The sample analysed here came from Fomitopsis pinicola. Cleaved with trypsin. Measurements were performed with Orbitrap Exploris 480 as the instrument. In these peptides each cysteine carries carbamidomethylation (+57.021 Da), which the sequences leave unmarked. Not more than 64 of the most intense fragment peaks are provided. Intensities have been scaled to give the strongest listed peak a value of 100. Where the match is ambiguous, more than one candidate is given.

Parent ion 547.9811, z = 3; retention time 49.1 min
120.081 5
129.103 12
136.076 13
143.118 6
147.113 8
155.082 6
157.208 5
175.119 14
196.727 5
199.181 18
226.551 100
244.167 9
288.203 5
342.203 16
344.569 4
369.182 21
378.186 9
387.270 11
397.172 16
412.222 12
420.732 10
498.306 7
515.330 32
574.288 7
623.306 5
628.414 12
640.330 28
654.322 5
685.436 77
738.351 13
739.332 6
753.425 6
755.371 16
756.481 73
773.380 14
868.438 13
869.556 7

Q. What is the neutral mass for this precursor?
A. Take the m/z, subtract 1.00728, multiply what remains by 3, and you get 1640.921 Da.

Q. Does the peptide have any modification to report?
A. No, none to report.

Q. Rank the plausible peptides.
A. QATKDAGTIAGLQVLR
Estimated confidence: firm

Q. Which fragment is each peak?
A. y1 175.119, y2 288.203, b8-H2O++ 378.186, y3 387.270, b4-NH3 412.222, y4-NH3 498.306, y4 515.330, y5 628.414, b7-H2O 654.322, y6 685.436, b8-H2O 755.371, b8 773.380, y8 869.556

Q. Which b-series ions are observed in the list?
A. b8.

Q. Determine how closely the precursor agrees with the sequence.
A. Theoretical m/z = 547.9809, thus error = +0.3 ppm.

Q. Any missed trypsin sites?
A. 1, C-terminal to K4.

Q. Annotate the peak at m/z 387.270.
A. m/z 387.270 is due to y3, that is, the last 3 residues (VLR), charge 1+.